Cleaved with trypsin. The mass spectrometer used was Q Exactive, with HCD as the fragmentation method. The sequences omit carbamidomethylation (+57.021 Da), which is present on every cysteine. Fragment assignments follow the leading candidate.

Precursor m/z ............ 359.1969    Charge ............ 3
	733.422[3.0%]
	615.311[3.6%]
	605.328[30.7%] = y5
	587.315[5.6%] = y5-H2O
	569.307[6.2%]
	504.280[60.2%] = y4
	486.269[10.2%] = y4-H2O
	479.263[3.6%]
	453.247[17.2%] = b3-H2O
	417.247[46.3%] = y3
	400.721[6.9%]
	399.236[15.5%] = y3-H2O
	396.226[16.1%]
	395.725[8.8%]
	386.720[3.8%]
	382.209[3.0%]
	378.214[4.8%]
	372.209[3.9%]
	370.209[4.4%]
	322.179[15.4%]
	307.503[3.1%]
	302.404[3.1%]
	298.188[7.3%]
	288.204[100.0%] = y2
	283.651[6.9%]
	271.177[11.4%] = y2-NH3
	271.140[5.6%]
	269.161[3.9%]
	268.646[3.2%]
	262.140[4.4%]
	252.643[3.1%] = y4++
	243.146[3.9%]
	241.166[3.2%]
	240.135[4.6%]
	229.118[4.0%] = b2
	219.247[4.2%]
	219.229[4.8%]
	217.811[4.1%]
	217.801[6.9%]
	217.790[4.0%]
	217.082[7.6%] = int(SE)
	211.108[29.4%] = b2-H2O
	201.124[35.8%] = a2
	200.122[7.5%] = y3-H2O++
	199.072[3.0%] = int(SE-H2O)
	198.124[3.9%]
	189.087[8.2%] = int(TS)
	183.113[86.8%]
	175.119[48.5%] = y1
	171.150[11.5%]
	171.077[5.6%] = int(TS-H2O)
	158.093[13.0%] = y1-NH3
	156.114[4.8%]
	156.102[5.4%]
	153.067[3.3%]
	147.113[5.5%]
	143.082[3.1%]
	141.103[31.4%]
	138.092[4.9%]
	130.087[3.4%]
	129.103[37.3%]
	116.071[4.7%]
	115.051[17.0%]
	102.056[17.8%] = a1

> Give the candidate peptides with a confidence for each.
  EVK(gg)TSELR (confident, 99%)